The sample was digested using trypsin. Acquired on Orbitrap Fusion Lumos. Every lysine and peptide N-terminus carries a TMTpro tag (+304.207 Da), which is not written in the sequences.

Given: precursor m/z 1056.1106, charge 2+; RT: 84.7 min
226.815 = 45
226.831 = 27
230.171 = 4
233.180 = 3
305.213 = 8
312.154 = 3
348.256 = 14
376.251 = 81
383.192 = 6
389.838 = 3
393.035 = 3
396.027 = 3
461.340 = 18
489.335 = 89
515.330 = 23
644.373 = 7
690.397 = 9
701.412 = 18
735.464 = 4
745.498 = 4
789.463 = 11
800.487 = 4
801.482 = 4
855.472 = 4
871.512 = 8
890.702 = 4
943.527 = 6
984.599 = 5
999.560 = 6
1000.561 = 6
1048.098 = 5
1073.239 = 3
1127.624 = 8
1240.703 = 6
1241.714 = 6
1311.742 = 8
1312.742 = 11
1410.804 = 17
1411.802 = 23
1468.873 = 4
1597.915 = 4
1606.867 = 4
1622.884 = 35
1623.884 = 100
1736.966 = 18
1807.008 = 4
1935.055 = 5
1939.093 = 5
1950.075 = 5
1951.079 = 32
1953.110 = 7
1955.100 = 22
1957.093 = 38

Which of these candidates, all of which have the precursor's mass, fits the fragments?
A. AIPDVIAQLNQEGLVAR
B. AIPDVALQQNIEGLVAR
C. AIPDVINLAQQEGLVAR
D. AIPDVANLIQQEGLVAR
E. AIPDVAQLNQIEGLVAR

Answer: B
Matched b and y ions: 12 for A, 14 for B, 9 for C, 11 for D and 12 for E.

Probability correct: 0.99
Explained peaks: 515.330 y5, 644.373 y6, 999.560 y9, 1127.624 y10, 1311.742 y12, 1410.804 y13, 1622.884 y15, 376.251 b1, 489.335 b2, 701.412 b4, 800.487 b5, 871.512 b6, 984.599 b7, 1240.703 b9, 348.256 a1, 461.340 a2, 312.154 internal-PDV, 383.192 internal-PDVA, 305.213 tag ion, 1000.561 y9 isotope, 1241.714 b9 isotope, 1312.742 y12 isotope, 1411.802 y13 isotope